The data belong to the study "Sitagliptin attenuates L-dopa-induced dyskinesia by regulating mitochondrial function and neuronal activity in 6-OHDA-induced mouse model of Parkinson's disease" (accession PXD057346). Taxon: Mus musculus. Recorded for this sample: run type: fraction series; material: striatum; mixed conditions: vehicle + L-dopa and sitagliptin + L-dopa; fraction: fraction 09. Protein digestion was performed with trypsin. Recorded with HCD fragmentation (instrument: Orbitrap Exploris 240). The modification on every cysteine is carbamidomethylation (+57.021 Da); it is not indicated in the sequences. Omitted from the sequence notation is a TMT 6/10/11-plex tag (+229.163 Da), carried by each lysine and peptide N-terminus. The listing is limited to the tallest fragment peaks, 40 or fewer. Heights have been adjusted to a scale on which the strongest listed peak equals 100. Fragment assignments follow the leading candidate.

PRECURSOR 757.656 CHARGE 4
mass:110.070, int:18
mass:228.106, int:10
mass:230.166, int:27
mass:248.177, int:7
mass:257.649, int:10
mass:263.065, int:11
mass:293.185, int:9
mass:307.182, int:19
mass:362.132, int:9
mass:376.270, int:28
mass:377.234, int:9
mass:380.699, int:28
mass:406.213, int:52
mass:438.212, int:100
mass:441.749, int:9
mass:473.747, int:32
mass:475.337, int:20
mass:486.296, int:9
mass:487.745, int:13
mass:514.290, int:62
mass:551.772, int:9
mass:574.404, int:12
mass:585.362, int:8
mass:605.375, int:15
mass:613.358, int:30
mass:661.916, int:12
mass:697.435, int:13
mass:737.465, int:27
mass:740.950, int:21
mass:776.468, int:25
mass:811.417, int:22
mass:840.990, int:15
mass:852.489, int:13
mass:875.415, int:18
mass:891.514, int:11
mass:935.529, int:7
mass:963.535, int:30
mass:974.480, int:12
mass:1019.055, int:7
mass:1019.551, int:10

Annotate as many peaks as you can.
y1 = 376.270; y2 = 475.337; y3 = 574.404; y4 = 737.465; y5 = 852.489; y6 2+ = 605.375; y7 2+ = 661.916; y8 2+ = 697.435; y9 2+ = 740.950; y10 2+ = 776.468; y11 2+ = 840.990; y12 2+ = 891.514; y14 2+ = 963.535; b1 = 377.234; b2 = 514.290; b2 2+ = 257.649; b3 = 613.358; b3 2+ = 307.182; b4 2+ = 380.699; b5 = 875.415; b5 2+ = 438.212; b6 = 974.480; b6 2+ = 487.745; b7 2+ = 551.772; y15-NH3 2+ = 1019.055; b5-CH4SO = 811.417; a2 = 486.296; a3 = 585.362; internal M(ox)D = 263.065; internal VM(ox)D = 362.132; imm(H) = 110.070; intact tag = 230.166; y15-NH3 2+ isotope = 1019.551

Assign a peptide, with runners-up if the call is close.
FHVM(ox)DVQGSTEASAIKDYVVK
How sure: 0.99